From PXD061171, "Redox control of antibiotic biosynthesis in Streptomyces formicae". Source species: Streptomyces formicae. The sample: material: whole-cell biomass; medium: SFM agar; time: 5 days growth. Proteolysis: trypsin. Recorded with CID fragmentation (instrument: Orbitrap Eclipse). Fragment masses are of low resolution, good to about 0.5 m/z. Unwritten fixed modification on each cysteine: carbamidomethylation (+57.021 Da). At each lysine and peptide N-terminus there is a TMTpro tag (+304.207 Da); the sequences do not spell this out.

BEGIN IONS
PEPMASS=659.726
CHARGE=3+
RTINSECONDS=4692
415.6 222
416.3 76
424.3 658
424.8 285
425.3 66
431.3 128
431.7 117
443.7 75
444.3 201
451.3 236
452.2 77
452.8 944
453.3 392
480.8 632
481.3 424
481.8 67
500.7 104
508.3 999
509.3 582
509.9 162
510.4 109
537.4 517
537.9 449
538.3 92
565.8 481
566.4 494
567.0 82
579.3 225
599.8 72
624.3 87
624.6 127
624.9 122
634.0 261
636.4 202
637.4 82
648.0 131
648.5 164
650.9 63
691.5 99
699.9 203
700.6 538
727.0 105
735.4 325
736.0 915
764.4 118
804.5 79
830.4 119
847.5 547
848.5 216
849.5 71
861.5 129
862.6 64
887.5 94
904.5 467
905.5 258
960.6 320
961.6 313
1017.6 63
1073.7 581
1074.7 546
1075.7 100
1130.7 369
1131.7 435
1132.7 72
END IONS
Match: EGTVLGVLGPNGAGK (fairly confident, 90%)
Monoisotopic mass: 1976.1552 Da | Observed mass: 1976.156 Da
Assignments: {"424.3": "y_6++", "451.3": "y_1", "452.2": "y_1 13C", "452.8": "y_7++", "480.8": "b_7++", "508.3": "y_2", "537.4": "b_8++", "565.8": "b_9++", "579.3": "y_3", "636.4": "y_4", "637.4": "y_4 13C", "691.5": "b_4", "699.9": "b_12++", "735.4": "b_13++", "804.5": "b_5", "847.5": "y_6", "848.5": "y_6 13C", "861.5": "b_6", "862.6": "b_6 13C", "887.5": "y_7-NH3", "904.5": "y_7", "905.5": "y_7 13C", "960.6": "b_7", "1017.6": "y_8", "1073.7": "b_8", "1130.7": "b_9"}